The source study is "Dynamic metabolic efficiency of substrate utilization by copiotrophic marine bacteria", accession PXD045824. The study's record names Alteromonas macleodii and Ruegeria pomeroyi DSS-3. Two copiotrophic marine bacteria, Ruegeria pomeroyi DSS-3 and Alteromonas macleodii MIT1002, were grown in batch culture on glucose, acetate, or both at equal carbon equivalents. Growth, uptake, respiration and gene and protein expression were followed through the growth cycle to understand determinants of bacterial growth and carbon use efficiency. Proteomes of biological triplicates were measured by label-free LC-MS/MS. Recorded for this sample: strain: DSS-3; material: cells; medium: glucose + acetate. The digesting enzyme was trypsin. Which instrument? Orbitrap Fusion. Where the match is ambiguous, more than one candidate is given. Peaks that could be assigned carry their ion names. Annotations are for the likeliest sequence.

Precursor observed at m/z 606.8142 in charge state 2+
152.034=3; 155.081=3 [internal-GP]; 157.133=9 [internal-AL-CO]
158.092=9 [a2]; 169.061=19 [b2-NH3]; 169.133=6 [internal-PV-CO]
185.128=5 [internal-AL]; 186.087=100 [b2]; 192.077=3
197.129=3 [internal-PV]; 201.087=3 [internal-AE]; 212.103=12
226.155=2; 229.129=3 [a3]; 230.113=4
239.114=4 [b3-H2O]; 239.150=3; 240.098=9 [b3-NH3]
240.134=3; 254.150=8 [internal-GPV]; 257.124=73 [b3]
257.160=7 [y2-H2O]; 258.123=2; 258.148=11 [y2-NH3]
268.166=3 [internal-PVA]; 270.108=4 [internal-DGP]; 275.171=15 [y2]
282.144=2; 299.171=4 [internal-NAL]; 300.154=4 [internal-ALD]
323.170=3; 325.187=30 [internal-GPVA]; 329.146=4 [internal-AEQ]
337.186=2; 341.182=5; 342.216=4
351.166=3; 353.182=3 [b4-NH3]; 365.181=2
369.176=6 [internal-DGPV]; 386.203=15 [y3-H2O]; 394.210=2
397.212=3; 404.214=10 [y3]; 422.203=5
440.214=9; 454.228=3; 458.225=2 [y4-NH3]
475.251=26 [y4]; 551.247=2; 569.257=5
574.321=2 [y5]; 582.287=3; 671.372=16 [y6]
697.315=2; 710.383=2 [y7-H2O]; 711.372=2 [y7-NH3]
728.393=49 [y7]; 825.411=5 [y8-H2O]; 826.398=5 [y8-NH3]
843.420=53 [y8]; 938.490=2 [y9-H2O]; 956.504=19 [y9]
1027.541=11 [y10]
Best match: ANALDGPVAEQK, 99%
PTMs: none
Elemental formula: C51H85N15O19
Intensity explained: 87%
Cleavages seen: 9 of 11
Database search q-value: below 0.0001
Source protein: Oxidoreductase, short chain dehydrogenase/reductase family (SPO2692, Q5LQ04)
Position in protein: 191-202
Organism: Ruegeria pomeroyi
Measured neutral mass: 1211.614 Da